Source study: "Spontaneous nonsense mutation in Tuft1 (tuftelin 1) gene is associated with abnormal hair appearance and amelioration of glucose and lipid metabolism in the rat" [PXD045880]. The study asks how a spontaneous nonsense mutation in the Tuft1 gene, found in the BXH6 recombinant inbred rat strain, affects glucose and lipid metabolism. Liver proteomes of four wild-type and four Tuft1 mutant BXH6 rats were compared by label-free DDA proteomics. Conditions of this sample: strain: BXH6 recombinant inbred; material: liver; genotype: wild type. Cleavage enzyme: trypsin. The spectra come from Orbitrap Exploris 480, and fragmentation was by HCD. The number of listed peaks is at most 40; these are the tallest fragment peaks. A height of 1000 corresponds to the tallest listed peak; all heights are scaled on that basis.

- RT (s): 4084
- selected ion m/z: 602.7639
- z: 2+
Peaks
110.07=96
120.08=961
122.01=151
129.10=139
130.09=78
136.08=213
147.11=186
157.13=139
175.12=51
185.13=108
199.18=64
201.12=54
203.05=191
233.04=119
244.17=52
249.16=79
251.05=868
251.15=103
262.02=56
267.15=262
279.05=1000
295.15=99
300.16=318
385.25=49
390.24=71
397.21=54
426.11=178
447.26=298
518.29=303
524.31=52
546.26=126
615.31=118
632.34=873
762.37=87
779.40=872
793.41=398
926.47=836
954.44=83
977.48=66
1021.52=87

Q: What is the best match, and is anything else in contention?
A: C[Methylthio]EFFNAGGSVK
Estimated probability: 99%

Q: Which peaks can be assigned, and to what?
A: 147.11 -> y1 +K, 447.26 -> y5, 518.29 -> y6 +A, 632.34 -> y7 +N, 779.40 -> y8 +F, 926.47 -> y9 +F, 279.05 -> b2 +C[Methylthio]E, 426.11 -> b3 +F, 129.10 -> y1-H2O, 130.09 -> y1-NH3, 615.31 -> y7-NH3, 122.01 -> a1, 251.05 -> a2, 267.15 -> int FF-CO, 295.15 -> int FF, 120.08 -> Imm-F

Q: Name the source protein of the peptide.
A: Cystathionine beta-synthase (Cbs, P32232), residues 106 to 116.

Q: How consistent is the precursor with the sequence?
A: That is an error of +6.6 ppm, since the calculated m/z is 602.7599.